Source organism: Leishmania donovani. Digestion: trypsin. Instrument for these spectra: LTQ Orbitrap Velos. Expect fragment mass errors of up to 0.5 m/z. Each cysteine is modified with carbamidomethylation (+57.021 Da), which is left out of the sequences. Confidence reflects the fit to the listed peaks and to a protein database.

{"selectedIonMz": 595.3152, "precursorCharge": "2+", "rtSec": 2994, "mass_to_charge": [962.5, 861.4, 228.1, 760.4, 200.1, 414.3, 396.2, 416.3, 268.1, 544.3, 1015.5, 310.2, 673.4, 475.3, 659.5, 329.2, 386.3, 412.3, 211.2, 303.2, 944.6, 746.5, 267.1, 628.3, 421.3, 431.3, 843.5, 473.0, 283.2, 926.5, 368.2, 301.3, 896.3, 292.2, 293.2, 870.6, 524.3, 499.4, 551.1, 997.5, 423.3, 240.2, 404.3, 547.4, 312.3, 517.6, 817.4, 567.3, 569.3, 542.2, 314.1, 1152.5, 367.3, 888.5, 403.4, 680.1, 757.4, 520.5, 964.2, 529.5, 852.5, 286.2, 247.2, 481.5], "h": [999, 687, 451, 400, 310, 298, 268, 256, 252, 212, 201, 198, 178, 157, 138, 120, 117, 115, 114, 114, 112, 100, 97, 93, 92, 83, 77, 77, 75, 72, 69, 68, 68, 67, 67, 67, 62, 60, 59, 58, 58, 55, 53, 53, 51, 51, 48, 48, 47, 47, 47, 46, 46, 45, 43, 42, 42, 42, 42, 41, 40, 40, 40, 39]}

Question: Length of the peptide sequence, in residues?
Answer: Peptide length = 10 residues.

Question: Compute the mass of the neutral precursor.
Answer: (m/z − 1.00728) × 2 = 1188.616 Da.

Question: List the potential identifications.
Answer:
  NLTTSEQLQR 0.99

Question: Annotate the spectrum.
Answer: y8 (962.5) | y7 (861.4) | b2 (228.1) | y6 (760.4) | a2 (200.1) | y3 (416.3) | y4 (544.3) | b9 (1015.5) | y5 (673.4) | b3 (329.2) | b4-H2O (412.3) | b2-NH3 (211.2) | y2 (303.2) | y8-H2O (944.6) | b6-H2O (628.3) | y7(2+) (431.3) | y7-H2O (843.5) | a3 (301.3) | b8-NH3 (870.6) | b5-H2O (499.4) | b9-H2O (997.5) | b3-NH3 (312.3) | b7-NH3 (757.4) | y2-NH3 (286.2)

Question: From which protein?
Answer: Nucleobase transporter 3 (CGC20_17055, E2FHP0), residues 327 to 336; it is shared, with other genes numbering 2.

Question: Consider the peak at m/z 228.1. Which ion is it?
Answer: m/z 228.1, ion b2, the first 2 residues (NL), charge 1+.